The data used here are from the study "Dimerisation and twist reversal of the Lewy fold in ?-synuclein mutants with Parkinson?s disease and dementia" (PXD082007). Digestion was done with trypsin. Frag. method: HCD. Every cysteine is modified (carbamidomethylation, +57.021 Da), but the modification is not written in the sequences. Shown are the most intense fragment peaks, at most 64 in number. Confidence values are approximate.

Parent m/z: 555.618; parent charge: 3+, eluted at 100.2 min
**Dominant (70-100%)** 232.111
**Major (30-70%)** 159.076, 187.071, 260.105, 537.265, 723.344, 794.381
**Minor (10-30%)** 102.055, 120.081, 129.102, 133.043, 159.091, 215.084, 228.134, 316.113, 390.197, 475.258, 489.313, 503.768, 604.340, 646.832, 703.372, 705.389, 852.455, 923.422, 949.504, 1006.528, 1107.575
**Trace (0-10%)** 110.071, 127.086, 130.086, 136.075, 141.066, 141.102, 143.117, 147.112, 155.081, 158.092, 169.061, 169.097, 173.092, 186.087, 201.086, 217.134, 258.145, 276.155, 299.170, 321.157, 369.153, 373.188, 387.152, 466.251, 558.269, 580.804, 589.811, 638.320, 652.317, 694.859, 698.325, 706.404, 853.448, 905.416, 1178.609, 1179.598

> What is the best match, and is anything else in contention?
{"CVINATGPFTDSVRK": "99%"}

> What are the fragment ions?
120.081 -> immonium F, 127.086 -> internal GP-CO, 129.102 -> y1-H2O, 130.086 -> y1-NH3, 133.043 -> a1, 141.066 -> internal TG-H2O, 147.112 -> y1, 155.081 -> internal GP, 158.092 -> internal NA-CO, 159.076 -> internal TG, 173.092 -> internal AT, 186.087 -> internal NA, 228.134 -> internal IN, 232.111 -> a2, 260.105 -> b2, 299.170 -> internal INA, 373.188 -> b3, 466.251 -> y8-H2O^2+, 475.258 -> y8^2+, 489.313 -> y4, 503.768 -> y9^2+, 558.269 -> b5, 580.804 -> y11-H2O^2+, 589.811 -> y11^2+, 604.340 -> y5, 638.320 -> y12-NH3^2+, 646.832 -> y12^2+, 694.859 -> y13-NH3^2+, 698.325 -> b7-H2O, 703.372 -> y13^2+, 705.389 -> y6, 852.455 -> y7, 949.504 -> y8, 1006.528 -> y9, 1107.575 -> y10, 1178.609 -> y11